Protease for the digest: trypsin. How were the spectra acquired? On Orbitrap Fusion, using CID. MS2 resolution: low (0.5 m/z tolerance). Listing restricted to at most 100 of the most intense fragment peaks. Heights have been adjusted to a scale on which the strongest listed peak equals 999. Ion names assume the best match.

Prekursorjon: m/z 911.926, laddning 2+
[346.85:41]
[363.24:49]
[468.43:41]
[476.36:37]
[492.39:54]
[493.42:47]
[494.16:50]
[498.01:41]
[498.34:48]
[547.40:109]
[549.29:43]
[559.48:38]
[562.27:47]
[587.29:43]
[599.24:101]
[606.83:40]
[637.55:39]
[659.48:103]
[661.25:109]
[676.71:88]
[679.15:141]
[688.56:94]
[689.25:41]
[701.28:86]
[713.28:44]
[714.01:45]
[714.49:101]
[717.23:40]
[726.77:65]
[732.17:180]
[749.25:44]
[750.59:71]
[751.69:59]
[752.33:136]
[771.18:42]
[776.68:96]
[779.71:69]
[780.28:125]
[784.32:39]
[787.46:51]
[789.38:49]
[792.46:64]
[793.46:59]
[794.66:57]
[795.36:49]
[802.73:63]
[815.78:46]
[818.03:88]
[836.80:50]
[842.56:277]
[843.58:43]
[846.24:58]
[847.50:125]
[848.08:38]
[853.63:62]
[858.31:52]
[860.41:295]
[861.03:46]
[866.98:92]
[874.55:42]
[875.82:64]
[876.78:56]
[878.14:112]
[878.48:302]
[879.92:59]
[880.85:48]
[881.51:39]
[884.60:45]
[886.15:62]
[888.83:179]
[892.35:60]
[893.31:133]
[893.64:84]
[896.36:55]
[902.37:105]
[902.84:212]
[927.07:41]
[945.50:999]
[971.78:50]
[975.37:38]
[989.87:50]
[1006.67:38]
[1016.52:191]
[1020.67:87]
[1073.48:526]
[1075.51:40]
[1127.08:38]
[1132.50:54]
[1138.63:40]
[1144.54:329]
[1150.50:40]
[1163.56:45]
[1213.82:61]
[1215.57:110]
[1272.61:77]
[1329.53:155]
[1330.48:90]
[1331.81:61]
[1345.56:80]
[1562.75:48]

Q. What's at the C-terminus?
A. R (arginine).

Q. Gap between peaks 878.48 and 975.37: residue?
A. The peaks are 96.89 apart, matching proline (P) with residue mass 97.05.

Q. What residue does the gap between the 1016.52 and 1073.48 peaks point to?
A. The match is glycine (G): gap 56.96, residue mass 57.02.

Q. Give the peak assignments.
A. 547.40 (y5); 945.50 (y9); 1016.52 (y10 +A); 1073.48 (y11 +G); 1144.54 (y12 +A); 1215.57 (y13 +A); 1272.61 (y14 +G); 1329.53 (y15 +G); 780.28 (y18^2 +TGA); 494.16 (b5); 679.15 (b8 +GGA); 878.48 (b11 +AGA); 975.37 (b12 +P); 599.24 (y13-H2O^2); 661.25 (b8-H2O); 732.17 (b9-H2O); 789.38 (b10-H2O); 860.41 (b11-H2O); 1345.56 (b16-H2O); 701.28 (y7-H2O or y16^2); 902.84 (precursor-H2O^2); 1330.48 (y15 isotope)

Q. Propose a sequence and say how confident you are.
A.
1. YTTGAGGAAGAPEGDSATLR [confident]